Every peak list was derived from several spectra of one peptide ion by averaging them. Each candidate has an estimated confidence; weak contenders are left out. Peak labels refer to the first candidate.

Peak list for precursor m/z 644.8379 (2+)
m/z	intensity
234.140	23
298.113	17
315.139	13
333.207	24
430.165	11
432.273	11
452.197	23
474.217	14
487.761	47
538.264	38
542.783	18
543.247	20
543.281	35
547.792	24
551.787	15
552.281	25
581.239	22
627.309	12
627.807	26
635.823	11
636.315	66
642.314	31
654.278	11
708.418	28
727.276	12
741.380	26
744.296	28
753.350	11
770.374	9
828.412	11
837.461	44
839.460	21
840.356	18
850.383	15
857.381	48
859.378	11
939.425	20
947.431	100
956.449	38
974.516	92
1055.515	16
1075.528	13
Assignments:
234.140  y2 +SK
333.207  y3 +V
432.273  y4 +V
708.418  y6 +YL
837.461  y7 +E
974.516  y8 +H
487.761  y8(2+)
551.787  y9(2+) +Q
315.139  b2 +WQ
452.197  b3 +H
581.239  b4 +E
744.296  b5 +Y
857.381  b6 +L
956.449  b7 +V
1055.515  b8 +V
542.783  y9-18(2+)
543.281  y9-17(2+)
298.113  b2-17
727.276  b5-17
840.356  b6-17
939.425  b7-17
635.823  precursor-18(2+)
636.315  precursor-17(2+)
430.165  int HEY
543.247  int HEYL
Best hit: WQHEYLVVSK - firm
Modifications: none; Molecular formula: C61H89N15O16; Calculated monoisotopic mass: 1287.6612 Da; Explained intensity: 64%; Cleavages seen: 8 of 9; Residues the ladder does not order: S9-K10

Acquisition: Sample organism: Zea mays. Fragmentation type: CID.